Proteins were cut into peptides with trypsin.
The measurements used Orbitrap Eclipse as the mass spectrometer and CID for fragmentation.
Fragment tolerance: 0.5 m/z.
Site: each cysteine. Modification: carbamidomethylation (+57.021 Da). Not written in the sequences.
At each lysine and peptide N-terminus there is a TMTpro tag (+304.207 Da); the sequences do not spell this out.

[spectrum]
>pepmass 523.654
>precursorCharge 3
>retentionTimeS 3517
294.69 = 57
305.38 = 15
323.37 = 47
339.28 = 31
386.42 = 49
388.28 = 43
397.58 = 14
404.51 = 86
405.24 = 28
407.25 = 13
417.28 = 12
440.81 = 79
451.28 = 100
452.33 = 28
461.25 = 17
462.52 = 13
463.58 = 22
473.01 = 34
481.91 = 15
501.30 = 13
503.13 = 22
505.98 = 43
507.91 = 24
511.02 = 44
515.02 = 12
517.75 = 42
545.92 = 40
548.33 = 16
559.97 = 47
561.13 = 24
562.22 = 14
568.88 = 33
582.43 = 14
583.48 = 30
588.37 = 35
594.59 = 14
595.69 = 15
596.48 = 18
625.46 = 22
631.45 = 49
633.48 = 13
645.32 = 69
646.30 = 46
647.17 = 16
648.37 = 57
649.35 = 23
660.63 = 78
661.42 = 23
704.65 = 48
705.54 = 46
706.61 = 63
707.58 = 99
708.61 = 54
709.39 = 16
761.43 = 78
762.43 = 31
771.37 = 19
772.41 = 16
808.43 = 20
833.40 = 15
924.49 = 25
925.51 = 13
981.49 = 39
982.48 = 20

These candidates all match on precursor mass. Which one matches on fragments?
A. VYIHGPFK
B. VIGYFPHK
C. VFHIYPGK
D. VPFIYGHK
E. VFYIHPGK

The answer is VPFIYGHK, option D. Compare the matched b and y ions: 4 for A, 8 for B, 6 for C, 15 for D and 5 for E.

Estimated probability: 0.99
Fragment ions:
  323.37 y3++
  451.28 y1+
  452.33 y1+ M+1
  461.25 y5++
  501.30 b2+
  517.75 prec-H2O+++
  559.97 b7++
  583.48 y7++
  588.37 y2+
  645.32 y3+
  648.37 b3+
  649.35 b3+ M+1
  761.43 b4+
  762.43 b4+ M+1
  808.43 y4+
  924.49 b5+
  925.51 b5+ M+1
  981.49 b6+
  982.48 b6+ M+1